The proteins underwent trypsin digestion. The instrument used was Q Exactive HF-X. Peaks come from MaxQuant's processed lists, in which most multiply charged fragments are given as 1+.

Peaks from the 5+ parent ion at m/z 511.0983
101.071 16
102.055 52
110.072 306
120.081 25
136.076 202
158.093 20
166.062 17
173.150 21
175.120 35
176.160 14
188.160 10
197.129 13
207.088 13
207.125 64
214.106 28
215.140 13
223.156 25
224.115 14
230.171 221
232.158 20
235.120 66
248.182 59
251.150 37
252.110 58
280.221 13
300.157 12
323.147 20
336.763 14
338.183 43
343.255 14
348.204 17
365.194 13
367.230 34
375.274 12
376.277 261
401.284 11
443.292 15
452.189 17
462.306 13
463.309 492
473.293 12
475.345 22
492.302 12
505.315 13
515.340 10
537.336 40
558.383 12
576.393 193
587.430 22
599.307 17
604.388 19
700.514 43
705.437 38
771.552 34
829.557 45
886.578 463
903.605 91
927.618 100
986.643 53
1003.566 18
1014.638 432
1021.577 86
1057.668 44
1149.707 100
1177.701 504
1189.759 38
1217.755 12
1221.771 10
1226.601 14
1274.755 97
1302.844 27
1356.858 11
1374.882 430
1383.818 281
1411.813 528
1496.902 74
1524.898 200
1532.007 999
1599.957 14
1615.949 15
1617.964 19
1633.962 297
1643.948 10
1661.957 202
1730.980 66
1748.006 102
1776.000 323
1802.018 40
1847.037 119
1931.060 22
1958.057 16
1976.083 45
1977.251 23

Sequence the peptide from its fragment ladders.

The precursor has m/z 511.0983 and charge 5+, which gives a neutral mass of 2550.455 Da.

y ladder (C-terminus first), start = water + proton (19.018):
y1 376.277: +357.259 = K(+229.16)
y2 463.309: +87.032 = S
y3 576.393: +113.084 = L/I
y4 705.437: +129.044 = E
Whole peptide (MH+) minus the last y ion: 1846.03 = a gap that this step does not resolve

b series, N-terminal end first, starting from the mass of a proton (1.007):
b1 587.430: +586.423 = K(+229.16) with the terminal +229.16
b2 700.514: +113.084 = L/I
b3 771.552: +71.038 = A
b4 886.578: +115.026 = D
b5 1014.638: +128.060 = Q
b6 1177.701: +163.063 = Y
b7 1274.755: +97.054 = P
b8 1411.813: +137.058 = H
b9 1524.898: +113.085 = L/I
b10 1661.957: +137.059 = H
b11 1776.000: +114.043 = N
b12 1847.037: +71.037 = A
b13 1976.083: +129.046 = E
MH+ less water exceeds the last b ion by 557.37, corresponding to a gap that this step does not resolve

Matched peptide: [TMT6plex]-K[TMT6plex]LADQYPHLHNAELSK[TMT6plex]. Calculated mass: 2550.453 Da. The steps do not tell L from I, so the letters chosen there are not shown by the ladders.

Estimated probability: 0.99
Marked peaks: 376.277: y1 +K[TMT6plex], 463.309: y2 +S, 232.158: y2++, 576.393: y3 +L, 705.437: y4 +E, 587.430: b1 +[TMT6plex]-K[TMT6plex], 700.514: b2 +L, 771.552: b3 +A, 886.578: b4 +D, 1014.638: b5 +Q, 1177.701: b6 +Y, 1274.755: b7 +P, 1411.813: b8 +H, 1524.898: b9 +L, 1661.957: b10 +H, 1776.000: b11 +N, 1847.037: b12 +A, 1976.083: b13 +E, 223.156: y2-H2O++, 558.383: y3-H2O, 1643.948: b10-H2O, 1958.057: b13-H2O, 986.643: a5, 1149.707: a6, 1383.818: a8, 1496.902: a9, 1633.962: a10, 1748.006: a11, 207.125: internal PH-CO, 224.115: internal HN-CO, 235.120: internal PH, 251.150: internal HL, 252.110: internal HN, 300.157: internal LAD, 323.147: internal HNA, 348.204: internal PHL, 365.194: internal LHN, 452.189: internal HNAE, 599.307: internal PHLHN, 101.071: Q immonium, 102.055: E immonium, 110.072: H immonium, 136.076: Y immonium, 230.171: cleaved tag